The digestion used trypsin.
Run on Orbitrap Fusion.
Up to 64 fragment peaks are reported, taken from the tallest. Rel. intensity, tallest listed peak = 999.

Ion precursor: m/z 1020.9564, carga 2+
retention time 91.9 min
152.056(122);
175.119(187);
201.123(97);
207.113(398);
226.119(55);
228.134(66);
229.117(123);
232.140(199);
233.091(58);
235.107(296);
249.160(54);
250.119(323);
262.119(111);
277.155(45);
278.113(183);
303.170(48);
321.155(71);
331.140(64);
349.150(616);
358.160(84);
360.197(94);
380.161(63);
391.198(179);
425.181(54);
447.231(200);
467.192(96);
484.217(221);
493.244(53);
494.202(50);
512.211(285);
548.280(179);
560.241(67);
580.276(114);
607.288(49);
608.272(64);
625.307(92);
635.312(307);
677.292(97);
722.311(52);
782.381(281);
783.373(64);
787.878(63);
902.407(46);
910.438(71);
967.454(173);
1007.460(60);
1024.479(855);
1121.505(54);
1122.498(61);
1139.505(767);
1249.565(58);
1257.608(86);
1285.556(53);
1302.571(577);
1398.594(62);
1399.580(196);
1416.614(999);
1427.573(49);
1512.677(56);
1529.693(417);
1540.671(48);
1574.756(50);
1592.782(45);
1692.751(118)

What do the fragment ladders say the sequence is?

The neutral mass is 2039.898 Da for the 2+ precursor at m/z 1020.9564.

y series, C-terminal end first, starting from the mass of water plus a proton (19.018):
y1 175.119: +156.101 = R
y2 232.140: +57.021 = G
y3 360.197: +128.057 = Q
y4 447.231: +87.034 = S
y5 548.280: +101.049 = T
y6 635.312: +87.032 = S
y7 782.381: +147.069 = F
y8 910.438: +128.057 = Q
y9 967.454: +57.016 = G
y10 1024.479: +57.025 = G
y11 1139.505: +115.026 = D
y12 1302.571: +163.066 = Y
y13 1416.614: +114.043 = N
y14 1529.693: +113.079 = L/I
y15 1692.751: +163.058 = Y
Last y ion to MH+: 348.15 = unidentified residues

b series from the N-terminal end, starting value H+ (1.007):
b2 235.107: +234.100 = tentatively A + Y, or F + S, or H + P, order unknown
b3 349.150: +114.043 = N
b4 512.211: +163.061 = Y
b 902.407: +390.196 = unidentified residues

That gives (234.100 Da)NYLNYDGGQFSTSQGR; these steps do not settle the rest. Mass does not tell L from I, so L stands for either.

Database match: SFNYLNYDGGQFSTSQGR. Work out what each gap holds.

The gap of 234.100 is SF, calculated 234.100.
Whole peptide: calculated 2039.897 Da, measured 2039.898.

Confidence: confident
Fragment assignments:
* 175.119 = y1
* 207.113 = a2
* 228.134 = int LN
* 232.140 = y2
* 235.107 = b2
* 249.160 = int YL-CO
* 250.119 = int NY-CO
* 262.119 = int FN
* 277.155 = int YL
* 278.113 = int NY
* 321.155 = a3
* 331.140 = b3-H2O
* 349.150 = b3
* 360.197 = y3
* 391.198 = int NYL
* 425.181 = int FNY
* 447.231 = y4
* 484.217 = a4
* 494.202 = b4-H2O
* 512.211 = b4
* 548.280 = y5
* 607.288 = b5-H2O
* 608.272 = b5-NH3
* 635.312 = y6
* 722.311 = b6-NH3
* 782.381 = y7
* 902.407 = b7
* 910.438 = y8
* 967.454 = y9
* 1007.460 = y10-NH3
* 1024.479 = y10
* 1121.505 = y11-H2O
* 1139.505 = y11
* 1285.556 = y12-NH3
* 1302.571 = y12
* 1398.594 = y13-H2O
* 1399.580 = y13-NH3
* 1416.614 = y13
* 1512.677 = y14-NH3
* 1529.693 = y14
* 1692.751 = y15